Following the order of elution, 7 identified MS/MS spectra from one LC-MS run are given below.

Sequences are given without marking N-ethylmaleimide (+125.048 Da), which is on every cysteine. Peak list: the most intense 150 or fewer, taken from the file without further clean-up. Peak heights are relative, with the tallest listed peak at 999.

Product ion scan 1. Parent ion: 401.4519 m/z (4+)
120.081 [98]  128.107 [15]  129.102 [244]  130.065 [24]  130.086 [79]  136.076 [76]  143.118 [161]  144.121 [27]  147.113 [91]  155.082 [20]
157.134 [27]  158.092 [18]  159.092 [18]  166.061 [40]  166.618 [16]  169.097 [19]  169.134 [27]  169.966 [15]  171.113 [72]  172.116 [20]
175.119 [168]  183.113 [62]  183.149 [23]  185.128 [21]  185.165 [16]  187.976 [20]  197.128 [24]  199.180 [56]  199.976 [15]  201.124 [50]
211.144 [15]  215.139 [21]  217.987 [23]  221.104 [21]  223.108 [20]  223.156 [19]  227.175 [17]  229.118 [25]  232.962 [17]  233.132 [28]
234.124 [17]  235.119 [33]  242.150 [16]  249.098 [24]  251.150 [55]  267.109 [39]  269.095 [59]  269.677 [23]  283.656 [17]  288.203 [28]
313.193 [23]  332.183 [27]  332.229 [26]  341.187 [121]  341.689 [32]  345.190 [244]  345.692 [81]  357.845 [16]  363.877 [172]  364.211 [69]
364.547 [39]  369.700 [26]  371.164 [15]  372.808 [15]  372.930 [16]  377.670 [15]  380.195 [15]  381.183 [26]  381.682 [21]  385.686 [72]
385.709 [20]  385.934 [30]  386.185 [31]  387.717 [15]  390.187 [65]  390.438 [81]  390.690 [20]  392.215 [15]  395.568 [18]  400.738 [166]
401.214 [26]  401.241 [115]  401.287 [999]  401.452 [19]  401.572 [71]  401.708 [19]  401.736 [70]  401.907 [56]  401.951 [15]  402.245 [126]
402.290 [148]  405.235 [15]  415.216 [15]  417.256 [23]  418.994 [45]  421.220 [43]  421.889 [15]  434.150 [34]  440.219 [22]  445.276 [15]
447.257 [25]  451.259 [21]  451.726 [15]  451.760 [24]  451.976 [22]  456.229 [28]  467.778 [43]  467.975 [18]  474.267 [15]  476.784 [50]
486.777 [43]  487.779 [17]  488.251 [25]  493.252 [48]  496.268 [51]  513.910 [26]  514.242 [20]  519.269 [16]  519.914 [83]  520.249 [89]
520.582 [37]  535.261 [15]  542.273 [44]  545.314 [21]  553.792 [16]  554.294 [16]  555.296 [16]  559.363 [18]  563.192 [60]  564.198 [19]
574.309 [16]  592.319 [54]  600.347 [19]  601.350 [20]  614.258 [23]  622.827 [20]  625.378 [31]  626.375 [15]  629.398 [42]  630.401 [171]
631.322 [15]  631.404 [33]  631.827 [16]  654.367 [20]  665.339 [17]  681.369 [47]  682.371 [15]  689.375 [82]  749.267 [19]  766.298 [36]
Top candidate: CLHEWKPHDGKK
Posterior probability: 90%
Taxon: Drosophila melanogaster; Residues the ladder does not order: C1-L2, H3-W5, P7-H8, G10-K11
Ion assignments: 129.102 y1-H2O, 341.187 y6++, 147.113 y1, 130.086 y1-NH3, 681.369 y6, 421.220 y10+++, 341.689 y6++ 13C, 332.183 y6-H2O++, 332.229 y3, 447.257 y4, 401.452 precursor++++, 159.092 imm(W), 283.656 y5-H2O++, 554.294 y9-H2O++ 13C, 166.618 y3++, 553.792 y9-H2O++, 631.827 y10++ 13C, 682.371 y6 13C, 405.235 y7++, 631.322 y10++

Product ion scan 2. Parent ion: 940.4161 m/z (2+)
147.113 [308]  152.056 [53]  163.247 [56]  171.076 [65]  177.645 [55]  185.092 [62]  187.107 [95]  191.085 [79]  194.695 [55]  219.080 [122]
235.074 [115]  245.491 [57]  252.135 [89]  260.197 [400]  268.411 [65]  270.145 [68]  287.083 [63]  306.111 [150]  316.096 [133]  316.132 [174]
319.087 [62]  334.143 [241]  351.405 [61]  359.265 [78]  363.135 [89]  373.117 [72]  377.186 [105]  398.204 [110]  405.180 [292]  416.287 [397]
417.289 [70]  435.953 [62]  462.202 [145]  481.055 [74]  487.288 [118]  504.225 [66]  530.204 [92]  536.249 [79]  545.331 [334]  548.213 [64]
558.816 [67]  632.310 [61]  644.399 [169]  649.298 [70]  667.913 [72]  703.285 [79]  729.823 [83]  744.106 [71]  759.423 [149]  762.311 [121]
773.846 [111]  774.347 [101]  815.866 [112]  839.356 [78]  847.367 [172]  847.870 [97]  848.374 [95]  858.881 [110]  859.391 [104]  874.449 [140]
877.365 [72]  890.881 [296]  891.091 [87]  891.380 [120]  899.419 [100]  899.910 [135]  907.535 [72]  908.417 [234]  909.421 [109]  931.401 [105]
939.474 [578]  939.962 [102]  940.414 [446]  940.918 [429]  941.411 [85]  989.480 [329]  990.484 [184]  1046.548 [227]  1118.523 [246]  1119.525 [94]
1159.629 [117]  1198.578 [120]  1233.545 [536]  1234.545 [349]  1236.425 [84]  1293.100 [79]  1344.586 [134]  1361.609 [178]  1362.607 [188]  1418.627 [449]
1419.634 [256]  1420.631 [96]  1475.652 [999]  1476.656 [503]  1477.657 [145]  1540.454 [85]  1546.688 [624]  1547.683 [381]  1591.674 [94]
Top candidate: VSM(ox)AGGQDEDDDVEGVLK
Posterior probability: 99%
Taxon: Drosophila melanogaster; Residues the ladder does not order: none
Ion assignments: 1475.652 y14, 1546.688 y15, 1233.545 y11, 1476.656 y14 13C, 1418.627 y13, 940.414 precursor++, 940.918 precursor++ 13C, 260.197 y2, 416.287 y4, 1547.683 y15 13C, 1234.545 y11 13C, 545.331 y5, 989.480 y9, 147.113 y1, 890.881 y17++, 405.180 b4, 1419.634 y13 13C, 1118.523 y10, 334.143 b3, 908.417 precursor-CH4SO++, 1362.607 y12 13C, 990.484 y9 13C, 1361.609 y12, 316.132 b3-H2O, 847.367 y16++, 644.399 y6, 306.111 int. SM(ox)A, 759.423 y7, 1477.657 y14 13C2, 462.202 b5, 874.449 y8, 1344.586 y12-NH3, 219.080 int. M(ox)A, 762.311 b8, 891.380 y17++ 13C, 235.074 int. SM(ox), 773.846 y15++, 398.204 b5-CH4SO, 858.881 y17-CH4SO++, 377.186 a4, 931.401 precursor-H2O++, 859.391 y17-CH4SO++ 13C, 774.347 y15++ 13C, 847.870 y16++ 13C, 1420.631 y13 13C2, 187.107 b2, 848.374 y16++ 13C2, 1119.525 y10 13C, 363.135 int. SM(ox)AG, 941.411 precursor++ 13C2, 1236.425 b12, 191.085 int. M(ox)A-CO, 359.265 y3, 417.289 y4 13C, 270.145 b3-CH4SO

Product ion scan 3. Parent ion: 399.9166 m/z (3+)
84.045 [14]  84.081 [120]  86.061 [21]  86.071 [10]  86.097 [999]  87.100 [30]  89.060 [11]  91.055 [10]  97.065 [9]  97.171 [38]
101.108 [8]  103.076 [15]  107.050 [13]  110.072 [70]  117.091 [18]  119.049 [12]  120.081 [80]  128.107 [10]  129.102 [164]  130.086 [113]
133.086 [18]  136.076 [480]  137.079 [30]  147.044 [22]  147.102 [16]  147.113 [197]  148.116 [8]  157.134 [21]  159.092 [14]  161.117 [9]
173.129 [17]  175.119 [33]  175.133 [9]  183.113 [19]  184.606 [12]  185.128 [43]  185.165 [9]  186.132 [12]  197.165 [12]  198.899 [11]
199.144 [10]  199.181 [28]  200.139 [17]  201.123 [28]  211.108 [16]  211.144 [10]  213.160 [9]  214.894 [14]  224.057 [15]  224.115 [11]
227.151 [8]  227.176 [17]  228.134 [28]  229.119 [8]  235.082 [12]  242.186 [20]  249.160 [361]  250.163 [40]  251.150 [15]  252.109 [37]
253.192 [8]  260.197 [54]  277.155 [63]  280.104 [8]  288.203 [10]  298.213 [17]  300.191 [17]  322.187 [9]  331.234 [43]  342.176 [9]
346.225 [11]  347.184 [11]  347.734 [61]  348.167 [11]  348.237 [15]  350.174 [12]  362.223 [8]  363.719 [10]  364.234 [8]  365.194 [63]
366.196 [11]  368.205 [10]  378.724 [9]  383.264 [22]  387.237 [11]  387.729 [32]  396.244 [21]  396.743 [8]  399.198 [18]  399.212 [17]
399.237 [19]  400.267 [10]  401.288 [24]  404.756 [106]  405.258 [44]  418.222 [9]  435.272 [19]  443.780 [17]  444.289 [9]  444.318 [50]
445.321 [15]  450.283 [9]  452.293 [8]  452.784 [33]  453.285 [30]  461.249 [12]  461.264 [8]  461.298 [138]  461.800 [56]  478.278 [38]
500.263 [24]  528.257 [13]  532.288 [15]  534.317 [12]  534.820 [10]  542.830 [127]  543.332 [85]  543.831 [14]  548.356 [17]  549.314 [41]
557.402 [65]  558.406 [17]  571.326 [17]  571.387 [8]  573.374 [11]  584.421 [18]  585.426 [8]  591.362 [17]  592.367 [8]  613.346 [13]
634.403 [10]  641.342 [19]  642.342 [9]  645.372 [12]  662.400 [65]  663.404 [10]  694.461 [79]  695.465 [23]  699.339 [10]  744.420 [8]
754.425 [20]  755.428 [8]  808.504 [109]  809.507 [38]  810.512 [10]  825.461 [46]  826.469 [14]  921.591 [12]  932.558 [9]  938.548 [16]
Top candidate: LYINHLLALK
Posterior probability: 99%
Residues the ladder does not order: none
Ion assignments: 86.097 imm(L/I), 136.076 imm(Y), 249.160 a2, 147.113 y1, 129.102 y1-H2O, 461.298 y8++, 542.830 y9++, 84.081 imm(K-NH3), 130.086 y1-NH3, 808.504 y7, 404.756 y7++, 543.332 y9++ 13C, 694.461 y6, 110.072 imm(H), 557.402 y5, 277.155 b2, 365.194 int. INH, 347.734 y6++, 461.800 y8++ 13C, 260.197 y2, 444.318 y4, 405.258 y7++ 13C, 185.128 int. LA, 331.234 y3, 250.163 a2 13C, 478.278 int. INHL, 809.507 y7 13C, 252.109 int. NH, 452.784 y8-NH3++, 453.285 y8-NH3++ 13C, 137.079 imm(Y) 13C, 87.100 imm(L/I) 13C, 228.134 int. IN, 199.181 int. LL-CO, 695.465 y6 13C, 396.244 y7-NH3++, 157.134 int. LA-CO, 242.186 y2-H2O, 754.425 b6, 435.272 int. HLLA, 641.342 b5, 200.139 int. IN-CO, 227.176 int. LL, 298.213 int. LLA, 558.406 y5 13C, 938.548 b8, 251.150 int. HL, 348.237 y6++ 13C, 445.321 y4 13C, 543.831 y9++ 13C2, 613.346 a5, 528.257 int. YINH, 921.591 y8, 534.317 y9-NH3++, 186.132 int. LA 13C, 224.115 int. NH-CO, 366.196 int. INH 13C, 810.512 y7 13C2, 534.820 y9-NH3++ 13C, 642.342 b5 13C, 396.743 y7-NH3++ 13C, 362.223 y9+++, 148.116 y1 13C, 364.234 int. HLL, 461.264 b8-NH3++, 101.108 imm(K), 755.428 b6 13C

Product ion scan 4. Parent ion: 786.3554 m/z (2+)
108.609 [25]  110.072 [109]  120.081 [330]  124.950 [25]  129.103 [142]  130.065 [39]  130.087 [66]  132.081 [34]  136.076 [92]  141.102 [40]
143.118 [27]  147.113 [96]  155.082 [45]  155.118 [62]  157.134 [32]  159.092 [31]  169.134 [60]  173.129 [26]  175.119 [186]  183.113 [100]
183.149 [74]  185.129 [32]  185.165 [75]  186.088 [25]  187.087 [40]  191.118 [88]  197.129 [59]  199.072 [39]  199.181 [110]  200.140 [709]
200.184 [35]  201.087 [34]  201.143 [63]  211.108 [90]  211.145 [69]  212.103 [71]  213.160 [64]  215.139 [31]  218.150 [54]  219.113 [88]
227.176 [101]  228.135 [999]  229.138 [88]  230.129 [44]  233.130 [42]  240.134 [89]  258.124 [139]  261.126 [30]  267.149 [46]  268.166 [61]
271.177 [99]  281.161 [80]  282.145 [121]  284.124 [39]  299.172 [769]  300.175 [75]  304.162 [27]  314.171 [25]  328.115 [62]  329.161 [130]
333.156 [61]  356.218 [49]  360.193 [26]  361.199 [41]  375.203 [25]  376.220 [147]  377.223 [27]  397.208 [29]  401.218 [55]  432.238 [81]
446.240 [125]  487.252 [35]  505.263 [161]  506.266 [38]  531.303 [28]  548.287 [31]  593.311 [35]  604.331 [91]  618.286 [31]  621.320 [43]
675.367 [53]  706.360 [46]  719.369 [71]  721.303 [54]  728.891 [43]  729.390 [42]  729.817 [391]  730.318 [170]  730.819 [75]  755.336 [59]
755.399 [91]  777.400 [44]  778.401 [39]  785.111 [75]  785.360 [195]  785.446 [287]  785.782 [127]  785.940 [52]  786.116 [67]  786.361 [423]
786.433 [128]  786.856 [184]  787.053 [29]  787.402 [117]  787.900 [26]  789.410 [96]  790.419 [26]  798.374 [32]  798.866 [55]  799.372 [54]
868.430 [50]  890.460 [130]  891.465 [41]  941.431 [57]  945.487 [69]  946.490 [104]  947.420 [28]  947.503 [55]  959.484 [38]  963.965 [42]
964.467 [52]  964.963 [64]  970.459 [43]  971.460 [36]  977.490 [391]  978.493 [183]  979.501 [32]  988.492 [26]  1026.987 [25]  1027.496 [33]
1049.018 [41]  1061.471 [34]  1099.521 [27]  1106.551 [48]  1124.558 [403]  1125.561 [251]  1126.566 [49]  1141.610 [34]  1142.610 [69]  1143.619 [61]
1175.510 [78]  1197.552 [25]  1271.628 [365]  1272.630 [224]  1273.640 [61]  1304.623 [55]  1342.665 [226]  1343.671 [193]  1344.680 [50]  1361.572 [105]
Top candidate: LPGENNCGMVAWR
Posterior probability: 90%
Taxon: Drosophila melanogaster; Residues the ladder does not order: G8-M9
Ion assignments: 786.361 precursor++, 729.817 y12++, 175.119 y1, 786.856 precursor++ 13C, 730.318 y12++ 13C, 1361.572 y11, 432.238 y3, 1175.510 y9, 730.819 y12++ 13C2, 183.149 a2, 719.369 y6, 211.145 b2, 268.166 b3, 721.303 y12-NH3++, 361.199 y2, 1061.471 y8, 159.092 imm(W), 397.208 b4, 947.420 y7, 531.303 y4
Another precursor seems to contribute: NLAFFSTNAVEGTAK, 2+, precursor 785.40. Ions: 147.113 y1, 218.150 y2, 228.135 b2, 299.172 b3, 376.220 y4, 446.240 b4, 505.263 y5, 593.311 b5, 604.331 y6, 675.367 y7, 789.410 y8, 890.460 y9, 977.490 y10, 1124.558 y11, 1271.628 y12, 1342.665 y13

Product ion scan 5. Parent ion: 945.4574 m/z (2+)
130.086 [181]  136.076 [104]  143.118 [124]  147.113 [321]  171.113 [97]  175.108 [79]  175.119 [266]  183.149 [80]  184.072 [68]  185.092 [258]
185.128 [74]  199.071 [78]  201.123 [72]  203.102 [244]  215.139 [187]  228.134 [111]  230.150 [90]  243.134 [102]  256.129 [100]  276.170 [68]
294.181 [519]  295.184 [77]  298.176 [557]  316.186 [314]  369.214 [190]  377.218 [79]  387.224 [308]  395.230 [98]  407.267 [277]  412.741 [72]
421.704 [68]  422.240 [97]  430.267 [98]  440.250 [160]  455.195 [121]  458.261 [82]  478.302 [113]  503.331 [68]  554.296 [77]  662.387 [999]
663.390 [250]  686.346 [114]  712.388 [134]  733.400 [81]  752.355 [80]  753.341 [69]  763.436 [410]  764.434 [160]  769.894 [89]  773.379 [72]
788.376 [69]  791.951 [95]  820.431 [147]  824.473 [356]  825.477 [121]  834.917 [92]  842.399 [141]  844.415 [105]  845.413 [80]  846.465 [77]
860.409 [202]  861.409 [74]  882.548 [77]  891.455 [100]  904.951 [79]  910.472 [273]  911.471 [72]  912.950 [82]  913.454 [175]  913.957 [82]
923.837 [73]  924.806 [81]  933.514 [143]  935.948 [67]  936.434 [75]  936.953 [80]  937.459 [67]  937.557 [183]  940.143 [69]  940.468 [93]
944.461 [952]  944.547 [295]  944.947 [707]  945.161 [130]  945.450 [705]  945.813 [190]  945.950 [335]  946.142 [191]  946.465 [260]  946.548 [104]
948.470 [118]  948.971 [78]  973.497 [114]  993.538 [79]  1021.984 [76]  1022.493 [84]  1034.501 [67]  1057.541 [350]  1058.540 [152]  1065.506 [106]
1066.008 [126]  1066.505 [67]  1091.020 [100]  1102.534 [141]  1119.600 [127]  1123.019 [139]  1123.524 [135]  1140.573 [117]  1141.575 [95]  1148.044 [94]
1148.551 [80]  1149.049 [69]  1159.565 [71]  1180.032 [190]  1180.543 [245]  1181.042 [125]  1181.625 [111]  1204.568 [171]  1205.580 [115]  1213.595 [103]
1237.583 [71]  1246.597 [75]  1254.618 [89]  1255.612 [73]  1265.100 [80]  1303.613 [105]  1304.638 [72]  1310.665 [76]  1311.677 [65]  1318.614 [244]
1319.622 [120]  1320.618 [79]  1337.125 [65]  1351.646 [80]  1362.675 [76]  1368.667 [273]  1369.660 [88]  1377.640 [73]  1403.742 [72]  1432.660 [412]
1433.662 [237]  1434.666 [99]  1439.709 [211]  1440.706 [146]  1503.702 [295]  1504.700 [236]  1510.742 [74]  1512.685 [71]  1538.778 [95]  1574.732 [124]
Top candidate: TTLAANNM(ox)FM(ox)TPSALFK
Posterior probability: 99%
Taxon: Drosophila melanogaster; Residues the ladder does not order: P12-S13
Ion assignments: 662.387 y6, 298.176 b3-H2O, 294.181 y2, 1432.660 y12, 763.436 y7, 1057.541 y9, 147.113 y1, 316.186 b3, 387.224 b4, 1503.702 y13, 407.267 y3, 910.472 y8, 1368.667 y12-CH4SO, 185.092 b2-H2O, 663.390 y6 13C, 203.102 b2, 1318.614 y11, 1433.662 y12 13C, 1504.700 y13 13C, 1439.709 y13-CH4SO, 369.214 b4-H2O, 215.139 int. TL, 130.086 y1-NH3, 1204.568 y10, 440.250 b5-H2O, 764.434 y7 13C, 1058.540 y9 13C, 1440.706 y13-CH4SO 13C, 1574.732 y14, 1319.622 y11 13C, 1140.573 y10-CH4SO, 1205.580 y10 13C, 686.346 b7, 478.302 y4, 844.415 y15++, 256.129 int. PSA, 1434.666 y12 13C2, 430.267 a5, 1141.575 y10-CH4SO 13C, 1254.618 y11-CH4SO, 1369.660 y12-CH4SO 13C, 458.261 b5, 752.355 y13++, 936.953 precursor-NH3++, 175.108 a2, 993.538 y9-CH4SO, 1320.618 y11 13C2, 295.184 y2 13C, 554.296 b6-H2O, 1510.742 y14-CH4SO, 185.128 int. LA, 1255.612 y11-CH4SO 13C, 911.471 y8 13C, 276.170 y2-H2O, 937.459 precursor-NH3++ 13C

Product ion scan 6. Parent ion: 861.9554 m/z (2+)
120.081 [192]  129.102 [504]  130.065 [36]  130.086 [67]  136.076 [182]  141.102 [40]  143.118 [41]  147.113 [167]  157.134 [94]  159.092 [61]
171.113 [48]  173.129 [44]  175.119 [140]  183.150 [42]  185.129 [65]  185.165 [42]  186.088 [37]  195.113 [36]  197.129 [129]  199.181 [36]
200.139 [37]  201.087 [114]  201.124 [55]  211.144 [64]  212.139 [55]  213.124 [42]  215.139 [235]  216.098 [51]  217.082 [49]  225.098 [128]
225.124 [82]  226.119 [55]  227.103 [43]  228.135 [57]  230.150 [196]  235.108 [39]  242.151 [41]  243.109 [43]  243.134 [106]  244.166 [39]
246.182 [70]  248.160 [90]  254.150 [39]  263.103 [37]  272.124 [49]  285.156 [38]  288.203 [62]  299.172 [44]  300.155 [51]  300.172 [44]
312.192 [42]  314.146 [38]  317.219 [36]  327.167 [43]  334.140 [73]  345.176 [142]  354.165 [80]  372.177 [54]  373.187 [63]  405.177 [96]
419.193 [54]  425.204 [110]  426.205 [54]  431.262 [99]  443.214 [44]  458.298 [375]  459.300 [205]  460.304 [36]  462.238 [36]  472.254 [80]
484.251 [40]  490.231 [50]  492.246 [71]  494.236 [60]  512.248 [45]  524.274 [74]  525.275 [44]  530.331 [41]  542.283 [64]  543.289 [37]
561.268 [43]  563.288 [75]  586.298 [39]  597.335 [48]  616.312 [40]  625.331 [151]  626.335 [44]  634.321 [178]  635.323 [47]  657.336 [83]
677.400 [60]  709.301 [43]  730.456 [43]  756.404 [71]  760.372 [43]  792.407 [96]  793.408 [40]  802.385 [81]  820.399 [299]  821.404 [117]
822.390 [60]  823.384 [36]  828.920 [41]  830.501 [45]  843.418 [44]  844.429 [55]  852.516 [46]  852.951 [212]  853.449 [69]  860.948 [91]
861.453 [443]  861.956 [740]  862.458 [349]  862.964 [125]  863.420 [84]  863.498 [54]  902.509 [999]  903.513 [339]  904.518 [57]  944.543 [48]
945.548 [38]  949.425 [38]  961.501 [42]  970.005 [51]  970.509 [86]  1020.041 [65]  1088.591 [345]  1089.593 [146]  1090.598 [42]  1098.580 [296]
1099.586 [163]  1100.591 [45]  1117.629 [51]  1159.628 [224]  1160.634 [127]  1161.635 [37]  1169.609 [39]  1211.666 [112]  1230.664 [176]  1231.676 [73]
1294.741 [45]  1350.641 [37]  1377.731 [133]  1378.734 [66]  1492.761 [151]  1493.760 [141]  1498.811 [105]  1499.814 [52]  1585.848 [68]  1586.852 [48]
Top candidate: HSSSILPLLNEDELR
Posterior probability: 90%
Taxon: Drosophila melanogaster; Residues the ladder does not order: S3-I5, P7-E13
Ion assignments: 861.956 precursor++, 862.458 precursor++ 13C, 1098.580 y9, 852.951 precursor-H2O++, 1099.586 y9 13C, 625.331 b6, 175.119 y1, 225.098 b2, 862.964 precursor++ 13C2, 1211.666 y10, 1498.811 y13, 853.449 precursor-H2O++ 13C, 1585.848 y14, 288.203 y2, 494.236 b5-H2O, 1499.814 y13 13C, 1586.852 y14 13C, 597.335 y10-H2O++, 512.248 b5, 1100.591 y9 13C2, 626.335 b6 13C, 484.251 a5
Another precursor seems to contribute: TKDFAAWPQFVNAVK, 2+, precursor 861.45. Ions: 147.113 y1, 230.150 b2, 246.182 y2, 317.219 y3, 345.176 b3, 431.262 y4, 492.246 b4, 530.331 y5, 634.321 b6, 677.400 y6, 820.399 b7, 902.509 y8, 1088.591 y9, 1159.628 y10, 1230.664 y11, 1377.731 y12, 1492.761 y13

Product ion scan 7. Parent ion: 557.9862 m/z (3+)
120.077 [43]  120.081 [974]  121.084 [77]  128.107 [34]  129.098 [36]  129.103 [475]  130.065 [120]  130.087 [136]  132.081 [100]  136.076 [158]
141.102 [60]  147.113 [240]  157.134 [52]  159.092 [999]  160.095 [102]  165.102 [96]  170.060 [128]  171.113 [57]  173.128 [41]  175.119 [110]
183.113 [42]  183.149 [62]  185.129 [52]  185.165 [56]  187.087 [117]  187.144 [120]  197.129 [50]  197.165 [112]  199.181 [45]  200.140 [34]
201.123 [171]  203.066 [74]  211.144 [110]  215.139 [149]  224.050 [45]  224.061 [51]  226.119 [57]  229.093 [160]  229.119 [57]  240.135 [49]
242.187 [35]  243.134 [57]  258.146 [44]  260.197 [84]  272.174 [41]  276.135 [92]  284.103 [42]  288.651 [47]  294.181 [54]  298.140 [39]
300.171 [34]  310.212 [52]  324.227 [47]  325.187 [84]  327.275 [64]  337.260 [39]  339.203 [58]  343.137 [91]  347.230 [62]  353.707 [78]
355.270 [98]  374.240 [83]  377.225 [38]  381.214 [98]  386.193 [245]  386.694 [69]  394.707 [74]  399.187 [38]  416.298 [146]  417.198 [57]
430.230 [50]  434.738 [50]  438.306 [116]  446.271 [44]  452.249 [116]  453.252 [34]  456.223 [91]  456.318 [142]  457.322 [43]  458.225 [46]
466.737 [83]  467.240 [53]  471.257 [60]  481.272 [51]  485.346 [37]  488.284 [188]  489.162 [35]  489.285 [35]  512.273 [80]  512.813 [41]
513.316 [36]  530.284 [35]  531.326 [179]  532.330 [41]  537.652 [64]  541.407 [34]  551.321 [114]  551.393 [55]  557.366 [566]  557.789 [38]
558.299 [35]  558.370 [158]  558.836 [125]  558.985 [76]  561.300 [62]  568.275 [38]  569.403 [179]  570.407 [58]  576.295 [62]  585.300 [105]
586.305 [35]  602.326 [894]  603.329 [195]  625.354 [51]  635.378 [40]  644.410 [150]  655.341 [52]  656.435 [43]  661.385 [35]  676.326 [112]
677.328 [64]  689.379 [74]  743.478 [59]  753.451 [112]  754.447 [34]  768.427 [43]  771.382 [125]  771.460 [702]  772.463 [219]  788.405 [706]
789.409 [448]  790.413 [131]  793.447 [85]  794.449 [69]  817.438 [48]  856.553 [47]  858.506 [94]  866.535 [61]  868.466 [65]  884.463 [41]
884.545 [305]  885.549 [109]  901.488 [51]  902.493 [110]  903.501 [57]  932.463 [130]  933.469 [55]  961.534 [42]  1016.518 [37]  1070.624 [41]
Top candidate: KILTISDLWNNNLK
Posterior probability: 99%
Taxon: Drosophila melanogaster; Residues the ladder does not order: K1-I2
Ion assignments: 159.092 imm(W), 602.326 y5, 788.405 y6, 771.460 b7, 129.103 y1-H2O, 789.409 y6 13C, 884.545 b8, 386.193 y6-NH3++, 147.113 y1, 772.463 b7 13C, 603.329 y5 13C, 488.284 y4, 569.403 b5, 201.123 int. IS, 229.093 int. NN, 215.139 int. LT, 456.318 b4, 130.087 y1-NH3, 790.413 y6 13C2, 771.382 y6-NH3, 187.144 int. LT-CO, 438.306 b4-H2O, 753.451 b7-H2O, 885.549 b8 13C, 585.300 y5-NH3, 160.095 imm(W) 13C, 355.270 b3, 343.137 int. NNN, 456.223 int. NNNL, 260.197 y2, 374.240 y3, 203.066 int. SD, 394.707 y6++, 386.694 y6-NH3++ 13C, 327.275 a3, 866.535 b8-H2O, 471.257 y4-NH3, 570.407 b5 13C, 229.119 int. DL, 417.198 int. TISD, 551.393 b5-H2O, 901.488 y7, 197.129 int. LT-H2O, 856.553 a8, 457.322 b4 13C, 656.435 b6, 183.113 int. IS-H2O, 173.128 int. IS-CO, 884.463 y7-NH3, 1070.624 b9, 272.174 int. LW-CO, 337.260 b3-H2O, 377.225 b7-H2O++, 1016.518 y8, 489.285 y4 13C, 586.305 y5-NH3 13C, 242.187 b2, 300.171 int. LW, 541.407 a5

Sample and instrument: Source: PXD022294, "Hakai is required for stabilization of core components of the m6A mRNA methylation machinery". The material is from Drosophila melanogaster. The sample: strain: S2R+; material: cells; genotype: control knockdown (lacZ dsRNA). Digestion enzyme: trypsin. Measured on Q Exactive Plus (HCD).